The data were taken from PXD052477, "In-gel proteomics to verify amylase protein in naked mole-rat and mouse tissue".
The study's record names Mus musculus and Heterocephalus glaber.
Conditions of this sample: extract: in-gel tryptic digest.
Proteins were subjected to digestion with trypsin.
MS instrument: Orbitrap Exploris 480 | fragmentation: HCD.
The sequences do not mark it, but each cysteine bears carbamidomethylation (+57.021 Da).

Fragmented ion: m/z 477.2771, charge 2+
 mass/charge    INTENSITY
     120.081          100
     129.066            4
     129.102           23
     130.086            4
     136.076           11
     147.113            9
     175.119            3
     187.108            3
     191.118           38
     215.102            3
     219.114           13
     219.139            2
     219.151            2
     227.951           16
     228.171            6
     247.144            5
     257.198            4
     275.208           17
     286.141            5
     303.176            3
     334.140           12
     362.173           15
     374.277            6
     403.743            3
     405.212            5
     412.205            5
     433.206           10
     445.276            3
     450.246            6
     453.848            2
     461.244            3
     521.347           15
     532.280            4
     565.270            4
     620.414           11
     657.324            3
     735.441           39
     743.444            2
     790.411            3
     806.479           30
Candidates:
1. FADVFVKK, very strong, 99%
Mods: none
Theoretical neutral mass: 952.5382 Da
Precursor mass error: +1.5 ppm
Matched intensity: 84%
Bonds covered: 7 of 7
From protein: Alpha-methylacyl-CoA racemase (AMACR, G5BQ98)
Residues: 271-278
Residues whose order the peaks leave open: none
Annotated peaks: imm F at 120.081 | y1-18 at 129.102 | y1-17 at 130.086 | y1 at 147.113 | DV-28 internal at 187.108 | a2 at 191.118 | DV internal at 215.102 | b2 at 219.114 | VF-28 internal at 219.151 | VK internal at 228.171 | VF internal at 247.144 | y2-18 at 257.198 | y2 at 275.208 | ADV internal at 286.141 | b3 at 334.140 | DVF internal at 362.173 | y3 at 374.277 | y7^2 at 403.743 | a4 at 405.212 | b4 at 433.206 | y4 at 521.347 | y5 at 620.414 | y6 at 735.441 | b7-17 at 790.411 | y7 at 806.479